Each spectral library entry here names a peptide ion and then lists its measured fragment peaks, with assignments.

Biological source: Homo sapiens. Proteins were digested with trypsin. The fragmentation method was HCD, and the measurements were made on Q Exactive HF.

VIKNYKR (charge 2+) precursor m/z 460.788
64.478 = 21,
70.066 = 148,
72.082 = 435 = V immonium,
74.061 = 13,
78.710 = 29,
84.082 = 197 = K-NH3 immonium,
86.097 = 587 = L/I immonium,
101.108 = 15 = K immonium,
110.072 = 13,
112.088 = 19 = R-NH3 immonium,
129.103 = 776,
130.086 = 20,
130.098 = 38,
130.108 = 35,
140.108 = 29,
141.103 = 71,
147.113 = 53,
158.093 = 20 = y1-NH3,
167.082 = 12,
169.097 = 37,
175.119 = 319 = y1,
185.092 = 20,
185.165 = 999 = a2,
187.145 = 21,
204.135 = 27,
213.160 = 168 = b2,
226.119 = 15,
242.186 = 58 = internal IK,
259.141 = 20,
286.184 = 13 = y2-NH3,
287.149 = 17,
290.665 = 13 = y4++,
297.134 = 32,
303.211 = 49 = y2,
303.247 = 22,
315.146 = 25,
337.688 = 18,
346.199 = 177 = y5-NH3++,
354.712 = 707 = y5++,
361.219 = 22,
387.199 = 107,
396.697 = 15,
402.741 = 24 = y6-NH3++,
411.254 = 392 = y6++,
416.246 = 18,
424.709 = 83,
442.268 = 12,
443.239 = 123,
443.770 = 14,
444.225 = 122,
452.281 = 34,
452.776 = 28,
455.302 = 31 = b4,
466.278 = 118 = y3,
534.305 = 29 = internal KNYK,
563.290 = 89 = y4-NH3,
580.321 = 640 = y4,
664.326 = 29,
691.390 = 65 = y5-NH3,
708.416 = 977 = y5,
709.561 = 14,
719.392 = 16,
751.360 = 98,
821.502 = 77 = y6
Match probability: 99%

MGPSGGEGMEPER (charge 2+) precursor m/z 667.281
104.054 = 154 = M immonium,
127.087 = 124 = internal GP-CO,
129.103 = 331,
140.108 = 733,
147.113 = 164,
155.082 = 99 = internal GP,
157.098 = 176 = internal PS-CO,
157.134 = 150,
175.120 = 341 = y1,
183.077 = 126,
185.093 = 165 = internal PS,
189.069 = 75 = b2,
200.104 = 359,
218.151 = 82,
224.104 = 103 = internal GPS-H2O,
242.114 = 154 = internal GPS,
244.166 = 111,
256.203 = 471,
276.156 = 77,
277.118 = 68,
284.198 = 194,
286.123 = 93 = b3,
299.134 = 72 = internal GPSG,
331.236 = 88,
353.219 = 66,
355.236 = 109,
384.188 = 66 = y3-NH3,
401.216 = 451 = y3,
428.179 = 88 = internal PSGGE,
468.295 = 188,
476.304 = 129,
530.261 = 167 = y4,
539.338 = 83,
564.244 = 110 = y11-H2O++,
573.250 = 999 = y11++,
574.333 = 333,
592.756 = 96 = y12-H2O++,
601.760 = 389 = y12++,
617.900 = 662,
627.421 = 193,
628.432 = 64,
648.346 = 144,
661.298 = 95 = y5,
696.444 = 97,
718.321 = 539 = y6,
722.298 = 139,
795.450 = 126,
847.364 = 166 = y7,
851.343 = 222,
880.567 = 79,
904.386 = 353 = y8,
951.602 = 255,
961.406 = 812 = y9,
1030.430 = 71 = y10-H2O,
1035.460 = 175,
1048.441 = 656 = y10,
1049.419 = 255,
1050.643 = 94,
1058.422 = 65,
1134.531 = 181,
1145.493 = 125 = y11,
1202.514 = 178 = y12,
1203.537 = 107,
1204.602 = 69
Match probability: 99%